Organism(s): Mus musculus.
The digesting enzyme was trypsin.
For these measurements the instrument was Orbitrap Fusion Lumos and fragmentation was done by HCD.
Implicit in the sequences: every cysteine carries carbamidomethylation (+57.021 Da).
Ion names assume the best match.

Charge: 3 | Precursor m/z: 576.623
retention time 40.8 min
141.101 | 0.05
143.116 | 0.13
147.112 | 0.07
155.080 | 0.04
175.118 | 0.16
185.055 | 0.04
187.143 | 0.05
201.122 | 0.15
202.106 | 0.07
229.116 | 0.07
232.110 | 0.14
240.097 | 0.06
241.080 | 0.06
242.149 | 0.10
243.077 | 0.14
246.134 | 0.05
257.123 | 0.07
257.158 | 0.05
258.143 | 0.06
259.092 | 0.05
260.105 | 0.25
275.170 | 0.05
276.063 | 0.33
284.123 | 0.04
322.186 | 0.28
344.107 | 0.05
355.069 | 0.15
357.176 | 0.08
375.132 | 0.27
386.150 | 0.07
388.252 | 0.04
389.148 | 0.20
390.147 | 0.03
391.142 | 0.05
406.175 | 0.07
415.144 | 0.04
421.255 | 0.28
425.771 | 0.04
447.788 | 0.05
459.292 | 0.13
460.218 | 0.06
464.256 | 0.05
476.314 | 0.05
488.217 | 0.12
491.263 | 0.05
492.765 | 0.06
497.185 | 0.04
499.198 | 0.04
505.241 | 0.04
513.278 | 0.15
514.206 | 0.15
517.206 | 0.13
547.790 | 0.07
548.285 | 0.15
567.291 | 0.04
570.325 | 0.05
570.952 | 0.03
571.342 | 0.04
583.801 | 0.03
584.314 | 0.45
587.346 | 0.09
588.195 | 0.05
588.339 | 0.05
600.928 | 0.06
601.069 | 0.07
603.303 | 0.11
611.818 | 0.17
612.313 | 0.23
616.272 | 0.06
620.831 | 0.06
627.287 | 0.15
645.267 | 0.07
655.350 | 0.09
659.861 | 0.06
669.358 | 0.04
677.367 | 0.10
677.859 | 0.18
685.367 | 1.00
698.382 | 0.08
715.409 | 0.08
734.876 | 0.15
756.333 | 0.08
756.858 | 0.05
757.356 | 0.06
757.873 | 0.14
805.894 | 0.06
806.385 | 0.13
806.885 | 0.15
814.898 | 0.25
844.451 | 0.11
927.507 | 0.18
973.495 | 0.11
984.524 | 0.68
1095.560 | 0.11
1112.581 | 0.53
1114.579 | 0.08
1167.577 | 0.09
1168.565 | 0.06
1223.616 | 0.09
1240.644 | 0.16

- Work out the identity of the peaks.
  y1 175.118
y2 322.186
y3 421.255
y4 584.314
y5 685.367
y6 927.507
y6++ 464.256
y7 984.524
y7++ 492.765
y8 1112.581
y9 1240.644
y9++ 620.831
y10++ 677.367
y11++ 734.876
y12++ 814.898
b2 260.105
b3 375.132
b4 488.217
b5 616.272
y4-NH3 567.291
y8-NH3 1095.560
y8-H2O++ 547.790
y8-NH3++ 548.285
y9-NH3 1223.616
y9-H2O++ 611.818
y9-NH3++ 612.313
y12-H2O++ 805.894
y12-NH3++ 806.385
a2 232.110
a4 460.218
precursor-NH3+++ 570.952
int(DL-CO) 201.122
int(DL) 229.116
int(LQ) 242.149
int(QQ) 257.123
int(CD) 276.063
int(DLQ) 357.176
int(CDL) 389.148
int(CDLQ) 517.206
y12-NH3++ iso1 806.885

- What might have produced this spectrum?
  VCDLQQGK[GG]TYVFR
Match confidence: secure, 99%

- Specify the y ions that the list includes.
  y1, y2, y3, y4, y5, y6, y7, y8, y9, y10, y11 and y12.

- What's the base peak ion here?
  At m/z 685.367 the ion is y5, which denotes the last 5 residues (TYVFR), charge 1+.

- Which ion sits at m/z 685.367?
  m/z 685.367 = y5; the last 5 residues (TYVFR), charge 1+.